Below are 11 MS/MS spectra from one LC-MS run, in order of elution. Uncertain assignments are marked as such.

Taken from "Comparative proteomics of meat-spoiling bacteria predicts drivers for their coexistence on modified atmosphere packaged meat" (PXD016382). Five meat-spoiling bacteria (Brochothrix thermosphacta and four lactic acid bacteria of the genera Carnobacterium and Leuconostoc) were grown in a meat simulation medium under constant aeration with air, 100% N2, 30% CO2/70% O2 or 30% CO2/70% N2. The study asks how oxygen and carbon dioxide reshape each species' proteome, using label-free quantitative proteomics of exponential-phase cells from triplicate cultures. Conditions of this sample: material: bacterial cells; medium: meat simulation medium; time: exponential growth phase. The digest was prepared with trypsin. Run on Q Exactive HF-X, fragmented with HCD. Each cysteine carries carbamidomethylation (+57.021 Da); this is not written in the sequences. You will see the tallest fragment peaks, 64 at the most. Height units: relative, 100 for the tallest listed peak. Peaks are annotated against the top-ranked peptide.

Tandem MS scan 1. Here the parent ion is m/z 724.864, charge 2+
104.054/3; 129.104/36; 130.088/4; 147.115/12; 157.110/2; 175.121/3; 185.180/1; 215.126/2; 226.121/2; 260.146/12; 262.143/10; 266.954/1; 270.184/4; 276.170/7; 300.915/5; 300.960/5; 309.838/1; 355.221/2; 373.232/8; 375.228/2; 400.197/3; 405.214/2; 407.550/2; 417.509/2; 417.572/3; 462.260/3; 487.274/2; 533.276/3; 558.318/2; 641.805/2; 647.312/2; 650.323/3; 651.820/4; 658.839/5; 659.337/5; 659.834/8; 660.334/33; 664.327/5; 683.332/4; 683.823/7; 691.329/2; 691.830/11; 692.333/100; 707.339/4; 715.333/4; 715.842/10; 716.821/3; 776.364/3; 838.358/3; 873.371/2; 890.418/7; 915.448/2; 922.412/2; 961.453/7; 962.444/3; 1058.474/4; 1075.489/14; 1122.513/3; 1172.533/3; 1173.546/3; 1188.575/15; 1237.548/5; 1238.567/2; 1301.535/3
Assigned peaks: y1+ +R at 175.121, y2+ +T at 276.170, y3+ +E at 405.214, y4+ +Q at 533.276, y6+ +NE at 776.364, y8+ +AN at 961.453, y9+ +N at 1075.489, y10+ +L at 1188.575, y11++ +K at 658.839, b2+ +MK at 260.146, b3+ +L at 373.232, b4+ +N at 487.274, b5+ +A at 558.318, b8+ +NNE at 915.448, y1-H2O+ at 157.110, y11-NH3++ at 650.323, b3-H2O+ at 355.221, parent-NH3++ at 715.842, immonium M at 104.054, y11++ isotope at 659.337, y11++ 2nd isotope at 659.834
Peptide call: MKLNANNEQETR picked at isotope +1
Match confidence: near certain, 99%
Backbone bonds with an ion: 10 of 11
Protein: tRNA threonylcarbamoyladenosine biosynthesis protein TsaE (tsaE, A0AAW9K6X5)
Organism: Carnobacterium maltaromaticum

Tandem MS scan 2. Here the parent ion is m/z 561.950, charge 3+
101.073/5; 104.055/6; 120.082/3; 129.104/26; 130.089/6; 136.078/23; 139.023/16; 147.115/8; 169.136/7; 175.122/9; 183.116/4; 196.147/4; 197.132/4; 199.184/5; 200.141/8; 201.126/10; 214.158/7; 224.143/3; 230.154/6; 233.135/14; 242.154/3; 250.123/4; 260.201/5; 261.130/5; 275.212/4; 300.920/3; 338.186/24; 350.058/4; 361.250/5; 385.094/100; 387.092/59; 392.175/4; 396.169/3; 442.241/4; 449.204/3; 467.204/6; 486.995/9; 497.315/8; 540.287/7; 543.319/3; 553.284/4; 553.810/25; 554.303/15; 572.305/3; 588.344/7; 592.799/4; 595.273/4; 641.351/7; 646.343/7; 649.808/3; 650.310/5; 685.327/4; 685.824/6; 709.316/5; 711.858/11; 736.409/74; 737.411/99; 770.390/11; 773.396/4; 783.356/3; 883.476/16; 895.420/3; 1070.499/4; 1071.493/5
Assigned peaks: y1+ +K at 147.115, y2+ +K at 275.212, y5+ +PSE at 588.344, y11++ at 646.343, y12++ +M at 711.858, b2+ +M[Oxidation]L at 261.130, b3+ +M at 392.175, y1-H2O+ at 129.104, y1-NH3+ at 130.089, y10-NH3++ at 572.305, b2-CH4SO+ at 197.132, a2+ at 233.135, parent-CH4SO+++ at 540.287, immonium Q at 101.073, immonium M at 104.055
Peptide call: M[Oxidation]LMMQMGQKPSEKK picked at isotope +1
Match confidence: likely, 65%
Other candidates: none of these, long shot, 35%

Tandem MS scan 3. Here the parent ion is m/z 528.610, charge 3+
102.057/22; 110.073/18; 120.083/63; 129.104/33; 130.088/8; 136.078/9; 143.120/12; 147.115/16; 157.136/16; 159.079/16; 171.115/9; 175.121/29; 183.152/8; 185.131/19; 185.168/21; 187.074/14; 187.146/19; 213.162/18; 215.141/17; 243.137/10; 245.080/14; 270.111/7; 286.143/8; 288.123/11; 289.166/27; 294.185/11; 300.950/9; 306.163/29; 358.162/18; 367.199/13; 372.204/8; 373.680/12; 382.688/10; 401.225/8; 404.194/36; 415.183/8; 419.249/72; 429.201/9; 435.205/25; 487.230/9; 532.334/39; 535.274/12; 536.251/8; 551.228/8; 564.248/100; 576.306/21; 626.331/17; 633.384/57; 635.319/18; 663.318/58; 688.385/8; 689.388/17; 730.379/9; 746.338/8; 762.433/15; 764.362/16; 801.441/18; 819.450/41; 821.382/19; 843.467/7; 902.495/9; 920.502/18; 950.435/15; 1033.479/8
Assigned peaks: y1+ +R at 175.121, y2+ +M at 306.163, y3+ +L at 419.249, y4+ +I at 532.334, y5+ +T at 633.384, y6+ +E at 762.433, y7+ +G at 819.450, y8+ +T at 920.502, b3+ +RYD at 435.205, b4+ +E at 564.248, b5+ +V at 663.318, b6+ +T at 764.362, b6++ at 382.688, b7+ +G at 821.382, b8+ +E at 950.435, y7-H2O+ at 801.441, y7-H2O++ at 401.225, y8-H2O+ at 902.495, b6-H2O++ at 373.680, b9-H2O+ at 1033.479, a4+ at 536.251, a5+ at 635.319, int TG at 159.079, int GE at 187.074, int TI-CO at 187.146, int TI at 215.141, int DE at 245.080, int TGE-H2O at 270.111, int TGE at 288.123, immonium E at 102.057, immonium Y at 136.078
Peptide call: RYDEVTGETILMR picked at isotope +1
Match confidence: near certain, 99%
Backbone bonds with an ion: 10 of 12
Protein: Aspartyl/glutamyl-tRNA(Asn/Gln) amidotransferase subunit B (gatB, A0AAW9JTS0)
Organism: Carnobacterium maltaromaticum

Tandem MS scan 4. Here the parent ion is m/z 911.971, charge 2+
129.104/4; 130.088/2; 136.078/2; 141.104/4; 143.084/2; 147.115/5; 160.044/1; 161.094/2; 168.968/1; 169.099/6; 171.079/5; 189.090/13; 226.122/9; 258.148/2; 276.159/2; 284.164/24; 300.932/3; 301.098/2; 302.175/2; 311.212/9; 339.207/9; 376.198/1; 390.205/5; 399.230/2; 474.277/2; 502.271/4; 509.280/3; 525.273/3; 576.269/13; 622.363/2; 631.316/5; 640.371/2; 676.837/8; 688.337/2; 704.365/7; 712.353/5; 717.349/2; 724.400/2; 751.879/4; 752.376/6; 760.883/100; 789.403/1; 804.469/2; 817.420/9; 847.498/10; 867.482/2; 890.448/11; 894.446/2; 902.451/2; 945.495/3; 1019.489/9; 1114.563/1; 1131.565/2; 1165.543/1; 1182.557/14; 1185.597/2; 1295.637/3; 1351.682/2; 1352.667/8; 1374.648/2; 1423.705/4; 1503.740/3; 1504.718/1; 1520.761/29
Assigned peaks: y1+ +K at 147.115, y2+ +E at 276.159, y3+ +N at 390.205, y5+ +GE at 576.269, y6+ +K at 704.365, y7+ +W at 890.448, y8+ +E at 1019.489, y9+ +Y at 1182.557, y10+ +L at 1295.637, y11+ +G at 1352.667, y11++ at 676.837, y12+ +A at 1423.705, y12++ at 712.353, y13+ +P at 1520.761, y13++ at 760.883, y14++ +I at 817.420, b2+ +ST at 189.090, b3+ +I at 302.175, b4+ +P at 399.230, b7+ +AGL at 640.371, y1-H2O+ at 129.104, y1-NH3+ at 130.088, y2-H2O+ at 258.148, y9-NH3+ at 1165.543, y13-NH3+ at 1503.740, y13-H2O++ at 751.879, y13-NH3++ at 752.376, b2-H2O+ at 171.079, b3-H2O+ at 284.164, b6-H2O+ at 509.280, b7-H2O+ at 622.363, a2+ at 161.094, int PA-CO at 141.104, int PA at 169.099, int PAG at 226.122, int IPAG at 339.207, int PAGLY at 502.271, int PAGLYE at 631.316, immonium Y at 136.078
Peptide call: STIPAGLYEWKGENEK picked at isotope +1
Match confidence: near certain, 99%
Backbone bonds with an ion: 13 of 15
Protein: Ribonucleoside-diphosphate reductase (nrdE, A0AAW9JVT6)
Organism: Carnobacterium maltaromaticum

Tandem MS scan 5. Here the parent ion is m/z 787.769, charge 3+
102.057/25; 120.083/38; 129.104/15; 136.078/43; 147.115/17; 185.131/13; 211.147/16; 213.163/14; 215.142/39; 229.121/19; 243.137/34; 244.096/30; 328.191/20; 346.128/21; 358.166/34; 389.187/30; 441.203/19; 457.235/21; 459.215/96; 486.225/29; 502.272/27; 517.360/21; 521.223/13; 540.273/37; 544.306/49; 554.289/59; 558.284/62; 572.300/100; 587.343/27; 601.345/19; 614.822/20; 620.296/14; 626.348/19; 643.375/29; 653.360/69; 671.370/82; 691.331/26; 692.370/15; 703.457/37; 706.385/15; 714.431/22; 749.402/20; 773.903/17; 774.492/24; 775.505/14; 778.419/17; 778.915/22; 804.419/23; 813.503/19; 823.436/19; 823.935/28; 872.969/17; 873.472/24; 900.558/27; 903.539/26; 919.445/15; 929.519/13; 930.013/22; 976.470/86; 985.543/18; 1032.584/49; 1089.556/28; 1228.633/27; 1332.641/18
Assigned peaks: y1+ +K at 147.115, y4+ +TIR at 517.360, y6+ +SV at 703.457, y7+ +A at 774.492, y8+ +E at 903.539, y9+ +E at 1032.584, y14++ at 773.903, y15++ +V at 823.436, y16++ +V at 872.969, y17++ +L at 929.519, y20+++ +PYQ at 749.402, b2+ +IP at 211.147, b4+ +YQ at 502.272, b6+ +LV at 714.431, b7+ +V at 813.503, b9+ +GD at 985.543, b11+ +NE at 1228.633, y1-H2O+ at 129.104, immonium E at 102.057, immonium Y at 136.078, y15++ isotope at 823.935, y16++ isotope at 873.472
Peptide call: IPYQLVVGDNEVEEASVTIRK picked at isotope +2
Match confidence: near certain, 99%
Backbone bonds with an ion: 14 of 20
Protein: Threonine--tRNA ligase (thrS, A0AAW9KAG6)
Organism: Carnobacterium maltaromaticum

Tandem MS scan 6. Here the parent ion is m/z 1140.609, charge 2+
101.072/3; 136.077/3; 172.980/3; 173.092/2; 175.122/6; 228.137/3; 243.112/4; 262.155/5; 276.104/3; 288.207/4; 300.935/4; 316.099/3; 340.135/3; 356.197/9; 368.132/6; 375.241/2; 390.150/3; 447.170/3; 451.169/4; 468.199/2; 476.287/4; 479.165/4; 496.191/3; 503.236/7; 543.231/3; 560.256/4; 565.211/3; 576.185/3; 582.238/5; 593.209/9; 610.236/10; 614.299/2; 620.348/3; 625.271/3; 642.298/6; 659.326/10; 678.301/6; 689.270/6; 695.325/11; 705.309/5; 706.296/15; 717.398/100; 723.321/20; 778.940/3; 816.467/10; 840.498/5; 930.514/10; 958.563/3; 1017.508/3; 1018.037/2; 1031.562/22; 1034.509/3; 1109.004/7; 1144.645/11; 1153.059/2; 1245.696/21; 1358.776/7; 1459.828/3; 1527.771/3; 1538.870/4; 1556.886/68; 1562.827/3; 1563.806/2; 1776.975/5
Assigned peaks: y1+ +R at 175.122, y2+ +S at 262.155, y3+ +L at 375.241, y4+ +T at 476.287, y6+ +GS at 620.348, y7+ +P at 717.398, y8+ +V at 816.467, y9+ +N at 930.514, y10+ +T at 1031.562, y11+ +I at 1144.645, y12+ +T at 1245.696, y13+ +L at 1358.776, y14+ +T at 1459.828, y15+ +P at 1556.886, y15++ at 778.940, y17+ +GY at 1776.975, b2+ +IN at 228.137, b3+ +Q at 356.197, b4+ +M[Oxidation] at 503.236, b5+ +G at 560.256, b6+ +Y at 723.321, b9+ +PTL at 1034.509, y15-H2O+ at 1538.870, b5-NH3+ at 543.231, b6-CH4SO+ at 659.326, b6-H2O+ at 705.309, b6-NH3+ at 706.296, a6+ at 695.325, int NQ at 243.112, int QM[Oxidation] at 276.104, int M[Oxidation]GY at 368.132, int NQM[Oxidation] at 390.150, int NQM[Oxidation]G at 447.170, int QM[Oxidation]GY at 496.191, immonium Q at 101.072, immonium Y at 136.077
Peptide call: INQM[Oxidation]GYPTLTITNVPGSTLSR picked at isotope +1
Match confidence: near certain, 99%
Backbone bonds with an ion: 18 of 20
Protein: Glutamine--fructose-6-phosphate aminotransferase [isomerizing] (glmS, A0AAW9JYT9)
Organism: Carnobacterium maltaromaticum

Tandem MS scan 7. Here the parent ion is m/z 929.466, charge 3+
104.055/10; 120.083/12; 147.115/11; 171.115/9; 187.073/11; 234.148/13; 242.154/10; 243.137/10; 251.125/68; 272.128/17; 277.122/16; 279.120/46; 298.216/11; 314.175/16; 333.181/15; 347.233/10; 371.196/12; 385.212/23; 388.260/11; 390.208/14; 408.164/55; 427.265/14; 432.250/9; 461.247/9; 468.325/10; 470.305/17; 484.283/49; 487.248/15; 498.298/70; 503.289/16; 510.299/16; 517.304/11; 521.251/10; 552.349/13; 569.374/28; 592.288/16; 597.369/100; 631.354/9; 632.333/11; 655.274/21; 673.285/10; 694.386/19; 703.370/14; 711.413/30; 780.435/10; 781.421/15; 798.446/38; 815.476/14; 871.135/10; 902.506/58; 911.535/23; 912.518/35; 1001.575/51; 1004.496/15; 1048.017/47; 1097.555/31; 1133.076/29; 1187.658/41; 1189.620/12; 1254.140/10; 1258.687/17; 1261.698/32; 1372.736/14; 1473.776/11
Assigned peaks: y1+ +K at 147.115, y2+ +S at 234.148, y3+ +L at 347.233, y4+ +Y at 510.299, y11+ at 1261.698, y11++ at 631.354, y17++ at 1004.496, y18++ +S at 1048.017, y19++ +V at 1097.555, y20++ +A at 1133.076, y21++ +L at 1189.620, y22++ +E at 1254.140, b2+ +MF at 279.120, b3+ +E at 408.164, b4+ +L at 521.251, b5+ +A at 592.288, y8-H2O++ at 461.247, y12-H2O+ at 1372.736, a2+ at 251.125, int ELA at 314.175, int FEL at 390.208, immonium M at 104.055, immonium F at 120.083
Peptide call: MFELAVSCINTEEPPKDNTVYLSK picked at isotope +1
Match confidence: very likely, 90%
Backbone bonds with an ion: 11 of 23
Protein: Replication protein RepB (BN424_pb0002, A0A1Z5AXF0)
Organism: Carnobacterium maltaromaticum

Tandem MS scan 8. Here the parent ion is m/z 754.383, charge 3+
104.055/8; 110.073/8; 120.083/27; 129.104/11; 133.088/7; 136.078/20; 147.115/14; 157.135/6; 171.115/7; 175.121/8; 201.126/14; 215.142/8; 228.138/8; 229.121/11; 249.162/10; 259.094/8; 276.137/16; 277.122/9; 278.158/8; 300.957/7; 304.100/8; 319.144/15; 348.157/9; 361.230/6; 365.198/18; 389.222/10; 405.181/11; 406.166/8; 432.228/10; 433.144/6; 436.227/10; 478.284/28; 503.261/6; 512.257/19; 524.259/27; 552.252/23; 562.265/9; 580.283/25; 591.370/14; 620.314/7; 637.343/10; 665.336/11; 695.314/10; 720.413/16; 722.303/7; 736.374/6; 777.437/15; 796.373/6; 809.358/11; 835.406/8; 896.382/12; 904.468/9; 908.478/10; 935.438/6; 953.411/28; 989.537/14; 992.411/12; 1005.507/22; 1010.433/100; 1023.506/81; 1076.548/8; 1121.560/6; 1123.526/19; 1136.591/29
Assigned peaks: y1+ +K at 147.115, y2+ +M at 278.158, y4+ +GT at 436.227, y6+ +GS at 580.283, y7+ +D at 695.314, y7++ at 348.157, y8+ +N at 809.358, y8++ at 405.181, y9+ +S at 896.382, y10+ +G at 953.411, y11+ +G at 1010.433, y12+ +L at 1123.526, y12++ at 562.265, b2+ +NI at 228.138, b3+ +H at 365.198, b4+ +I at 478.284, b5+ +I at 591.370, b6+ +E at 720.413, b7+ +G at 777.437, b7++ at 389.222, b8+ +M at 908.478, b9+ +D at 1023.506, b9++ at 512.257, b10+ +I at 1136.591, y1-H2O+ at 129.104, int LG at 171.115, int DI-CO at 201.126, int DI at 229.121, int GMD at 304.100, int EGMD at 433.144, immonium M at 104.055, immonium H at 110.073
Peptide call: NIHIIEGMDILGGSNDGSGTMK picked at isotope +2
Match confidence: very likely, 90%
Backbone bonds with an ion: 18 of 21
Protein: Oleate hydratase (RAK27_11635, A0AAW9K542)
Organism: Carnobacterium maltaromaticum

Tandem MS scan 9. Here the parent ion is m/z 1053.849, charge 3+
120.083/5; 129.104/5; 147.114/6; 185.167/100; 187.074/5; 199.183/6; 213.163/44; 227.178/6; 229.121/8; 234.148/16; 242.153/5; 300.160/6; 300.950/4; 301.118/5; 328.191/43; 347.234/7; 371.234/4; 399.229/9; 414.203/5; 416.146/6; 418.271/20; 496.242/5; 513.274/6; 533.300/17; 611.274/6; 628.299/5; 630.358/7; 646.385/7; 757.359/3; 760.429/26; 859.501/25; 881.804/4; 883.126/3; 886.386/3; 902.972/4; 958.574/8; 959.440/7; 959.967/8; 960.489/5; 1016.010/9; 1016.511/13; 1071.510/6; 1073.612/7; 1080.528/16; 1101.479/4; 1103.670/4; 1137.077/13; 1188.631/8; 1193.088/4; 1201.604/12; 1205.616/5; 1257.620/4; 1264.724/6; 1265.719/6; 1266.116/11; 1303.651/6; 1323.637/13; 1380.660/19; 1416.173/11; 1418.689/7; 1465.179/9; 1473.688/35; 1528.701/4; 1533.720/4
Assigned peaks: y1+ +K at 147.114, y2+ +S at 234.148, y3+ +L at 347.234, y4+ +A at 418.271, y5+ +D at 533.300, y6+ +I at 646.385, y7+ +N at 760.429, y8+ +V at 859.501, y9+ +V at 958.574, y11+ +DD at 1188.631, y12+ +D at 1303.651, y13+ +D at 1418.689, y14+ +D at 1533.720, y18++ at 1016.010, y19++ +E at 1080.528, y20++ +I at 1137.077, y21++ +E at 1201.604, y22++ +E at 1266.116, y23++ +D at 1323.637, y24++ +N at 1380.660, y25++ +A at 1416.173, y26++ +D at 1473.688, b2+ +VL at 213.163, b3+ +D at 328.191, b4+ +A at 399.229, b5+ +N at 513.274, b6+ +D at 628.299, b8+ +EE at 886.386, y1-H2O+ at 129.104, y21-NH3++ at 1193.088, y22-NH3++ at 1257.620, y26-NH3++ at 1465.179, b5-NH3+ at 496.242, b6-NH3+ at 611.274, a2+ at 185.167, a4+ at 371.234, int DA at 187.074, int LD at 229.121, int LDA at 300.160, int DAN at 301.118, int LDAN at 414.203, int DAND at 416.146, y18++ isotope at 1016.511
Peptide call: VLDANDEEIELRDLDDDDDVVNIDALSK picked at isotope +1
Match confidence: near certain, 99%
Backbone bonds with an ion: 22 of 27
Protein: DNA-directed RNA polymerase subunit beta (rpoB, A0AAW9JRT0)
Organism: Carnobacterium maltaromaticum

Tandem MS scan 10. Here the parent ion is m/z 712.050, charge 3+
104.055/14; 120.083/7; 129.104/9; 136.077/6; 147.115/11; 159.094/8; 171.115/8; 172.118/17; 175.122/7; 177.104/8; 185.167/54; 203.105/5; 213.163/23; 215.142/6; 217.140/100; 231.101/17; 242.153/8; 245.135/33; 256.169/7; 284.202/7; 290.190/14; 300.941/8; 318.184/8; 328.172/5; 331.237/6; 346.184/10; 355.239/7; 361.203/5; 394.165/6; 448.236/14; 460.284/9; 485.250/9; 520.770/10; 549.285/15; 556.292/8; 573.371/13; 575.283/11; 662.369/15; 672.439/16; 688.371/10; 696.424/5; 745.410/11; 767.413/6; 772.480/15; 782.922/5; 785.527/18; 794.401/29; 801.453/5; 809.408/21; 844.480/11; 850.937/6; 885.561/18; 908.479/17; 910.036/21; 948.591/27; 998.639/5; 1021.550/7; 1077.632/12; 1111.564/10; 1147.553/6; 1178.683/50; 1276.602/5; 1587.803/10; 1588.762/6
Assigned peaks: y1+ +R at 175.122, y2+ +W at 361.203, y3+ +S at 448.236, y4+ +T at 549.285, y5+ +L at 662.369, y6+ +M[Oxidation] at 809.408, y7+ +V at 908.479, b8+ at 767.413, b10++ +MA at 485.250, b11++ +A at 520.770, b12+ +A at 1111.564, b12++ at 556.292, y6-CH4SO+ at 745.410, y7-CH4SO+ at 844.480, b7-H2O++ at 318.184, immonium M at 104.055, immonium W at 159.094
Peptide call: GGAPLKENMAAALVM[Oxidation]LTSWR picked at isotope +2
Match confidence: near certain, 99%
Backbone bonds with an ion: 11 of 19
Protein: Class I SAM-dependent RNA methyltransferase (RAK27_17705, A0AAW9JYW0)
Organism: Carnobacterium maltaromaticum

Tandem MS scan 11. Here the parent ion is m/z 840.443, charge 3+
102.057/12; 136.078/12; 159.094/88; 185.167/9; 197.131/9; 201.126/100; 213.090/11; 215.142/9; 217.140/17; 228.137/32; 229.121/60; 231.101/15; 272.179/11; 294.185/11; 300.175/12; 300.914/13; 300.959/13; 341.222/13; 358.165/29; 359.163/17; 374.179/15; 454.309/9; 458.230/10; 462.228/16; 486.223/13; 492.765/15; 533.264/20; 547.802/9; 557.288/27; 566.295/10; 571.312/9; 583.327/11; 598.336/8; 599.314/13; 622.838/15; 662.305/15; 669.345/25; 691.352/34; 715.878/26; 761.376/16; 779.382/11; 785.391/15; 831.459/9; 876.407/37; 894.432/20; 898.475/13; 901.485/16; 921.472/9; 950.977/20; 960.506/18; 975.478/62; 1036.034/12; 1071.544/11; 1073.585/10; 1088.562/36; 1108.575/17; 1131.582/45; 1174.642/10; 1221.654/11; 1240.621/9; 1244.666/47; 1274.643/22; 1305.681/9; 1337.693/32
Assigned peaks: y4+ at 462.228, y5+ +A at 533.264, y6+ +E at 662.305, y7+ +V at 761.376, y8+ +D at 876.407, y9+ +V at 975.478, y10+ +L at 1088.562, y11+ +W at 1274.643, b5+ at 691.352, b7+ +PL at 901.485, b9+ +TE at 1131.582, b9++ at 566.295, b10+ +L at 1244.666, b10++ at 622.838, b11++ +W at 715.878, y10-NH3+ at 1071.544, b8-H2O++ at 492.765, b9-H2O++ at 557.288, int LT-H2O at 197.131, int VE-CO at 201.126, int TE-H2O at 213.090, int LT at 215.142, int VE at 229.121, int TE at 231.101, int LW-CO at 272.179, int LW at 300.175, immonium E at 102.057, immonium Y at 136.078, immonium W at 159.094
Peptide call: RYEELPLTELWLVDVEAGEEK picked at isotope +1
Match confidence: near certain, 99%
Backbone bonds with an ion: 11 of 20
Protein: 6-phospho-beta-glucosidase (RAK27_07060, A0AAW9JP56)
Organism: Carnobacterium maltaromaticum